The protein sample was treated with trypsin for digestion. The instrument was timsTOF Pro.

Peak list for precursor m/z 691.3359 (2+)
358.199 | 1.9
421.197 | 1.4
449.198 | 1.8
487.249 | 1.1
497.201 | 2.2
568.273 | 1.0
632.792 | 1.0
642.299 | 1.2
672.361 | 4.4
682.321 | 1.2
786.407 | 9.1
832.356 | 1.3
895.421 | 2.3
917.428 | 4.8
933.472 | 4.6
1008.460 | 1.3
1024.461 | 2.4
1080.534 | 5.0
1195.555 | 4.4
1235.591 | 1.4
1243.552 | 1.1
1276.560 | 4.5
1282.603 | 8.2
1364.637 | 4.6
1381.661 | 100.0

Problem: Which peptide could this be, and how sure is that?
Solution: VSDFFNGKEPNK
Probability: 0.99

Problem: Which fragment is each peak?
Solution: 358.199 y3, 487.249 y4, 672.361 y6, 786.407 y7, 933.472 y8, 1080.534 y9, 1195.555 y10, 1282.603 y11, 449.198 b4, 895.421 b8, 1024.461 b9, 632.792 y11-H2O²⁺, 682.321 parent-H2O²⁺, 1381.661 parent, 497.201 internal-SDFF

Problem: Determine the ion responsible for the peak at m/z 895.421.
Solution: At m/z 895.421 the ion is b8, which denotes the first 8 residues (VSDFFNGK), charge 1+.

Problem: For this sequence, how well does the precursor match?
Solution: Error in ppm: -7.3 (calculated m/z 691.3410).

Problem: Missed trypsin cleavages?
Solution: Number missed: 1, directly after K8.